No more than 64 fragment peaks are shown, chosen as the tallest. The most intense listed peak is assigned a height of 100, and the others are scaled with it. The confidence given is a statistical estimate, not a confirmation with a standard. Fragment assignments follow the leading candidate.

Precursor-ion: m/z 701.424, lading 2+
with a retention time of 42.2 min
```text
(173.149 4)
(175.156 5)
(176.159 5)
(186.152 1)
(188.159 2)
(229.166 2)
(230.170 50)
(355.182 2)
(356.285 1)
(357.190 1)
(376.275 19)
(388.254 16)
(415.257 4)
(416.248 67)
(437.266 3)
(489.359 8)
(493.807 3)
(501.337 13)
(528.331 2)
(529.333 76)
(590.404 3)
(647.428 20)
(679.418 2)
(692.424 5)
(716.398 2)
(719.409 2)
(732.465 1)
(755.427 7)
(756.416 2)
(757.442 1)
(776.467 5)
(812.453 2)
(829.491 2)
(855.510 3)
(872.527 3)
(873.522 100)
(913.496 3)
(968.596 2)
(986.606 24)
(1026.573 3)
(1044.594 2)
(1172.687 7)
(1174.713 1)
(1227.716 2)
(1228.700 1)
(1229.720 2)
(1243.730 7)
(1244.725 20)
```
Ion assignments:
376.275: y1
489.359: y2
590.404: y3
647.428: y4
776.467: y5
873.522: y6
437.266: y6²⁺
986.606: y7
493.807: y7²⁺
416.248: b1
529.333: b2
755.427: b4
812.453: b5
913.496: b6
1026.573: b7
855.510: y6-H2O
968.596: y7-H2O
388.254: a1
501.337: a2
692.424: parent-H2O²⁺
230.170: cleaved tag
Top candidate: (tmt)-WLPEGTLK(tmt), 0.99
Modified residues: a TMT 6/10/11-plex tag on the N-terminus and a TMT 6/10/11-plex tag on K8 | Calculated monoisotopic mass: 1400.8433 Da | Intensity explained: 83% | From protein: Long-chain-fatty-acid--CoA ligase 6 (Acsl6, Q91WC3) | Protein's organism: Mus musculus | Observed mass: 1400.833 Da | Order not shown by the fragments: none

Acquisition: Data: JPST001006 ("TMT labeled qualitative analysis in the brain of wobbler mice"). Species of origin: Mus musculus. Experimental condition: material: brain; tmt mix: wobbler and wild type; fraction: 5. Protease for the digest: trypsin. The measurements were made on Q Exactive.